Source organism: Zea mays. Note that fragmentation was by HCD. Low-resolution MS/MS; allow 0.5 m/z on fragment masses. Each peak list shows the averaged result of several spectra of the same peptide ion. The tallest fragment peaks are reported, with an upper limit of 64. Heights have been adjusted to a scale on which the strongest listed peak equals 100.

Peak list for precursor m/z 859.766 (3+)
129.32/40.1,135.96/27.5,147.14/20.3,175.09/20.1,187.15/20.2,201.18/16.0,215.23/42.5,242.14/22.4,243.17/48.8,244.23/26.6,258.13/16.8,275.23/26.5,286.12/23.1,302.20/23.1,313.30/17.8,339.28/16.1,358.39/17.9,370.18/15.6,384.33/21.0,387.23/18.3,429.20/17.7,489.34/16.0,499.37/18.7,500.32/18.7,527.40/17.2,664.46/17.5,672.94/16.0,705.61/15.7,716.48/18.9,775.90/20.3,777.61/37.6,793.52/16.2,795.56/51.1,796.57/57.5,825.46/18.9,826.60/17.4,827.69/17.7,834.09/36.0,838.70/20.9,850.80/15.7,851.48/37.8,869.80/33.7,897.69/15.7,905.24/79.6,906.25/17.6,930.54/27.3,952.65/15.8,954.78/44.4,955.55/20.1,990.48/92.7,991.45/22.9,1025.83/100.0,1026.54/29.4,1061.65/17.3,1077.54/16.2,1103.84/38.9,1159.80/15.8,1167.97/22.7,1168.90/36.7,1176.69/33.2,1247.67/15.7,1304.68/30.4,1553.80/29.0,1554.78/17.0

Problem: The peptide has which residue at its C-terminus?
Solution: Lysine, written K.

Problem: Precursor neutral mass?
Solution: 2576.276 Da [(m/z − 1.00728) × 3].

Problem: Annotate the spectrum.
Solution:
y1 147.14
y2 275.23
y4 527.40
y5 664.46
y6 793.52
y7 930.54
y8 1077.54
y12 2+ 705.61
y14 1553.80
y14 2+ 777.61
y15 2+ 834.09
y16 2+ 869.80
y17 2+ 905.24
y18 2+ 954.78
y19 2+ 990.48
y20 2+ 1025.83
y22 2+ 1103.84
y23 2+ 1167.97
b2 243.17
b4 429.20
a2 215.23
y14 13C 1554.78

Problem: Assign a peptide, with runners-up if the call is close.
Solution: IEEGVAAVAALGSGGFAFHEHHDKK
Confidence in the match: almost certain, 99%
Could also be: none in contention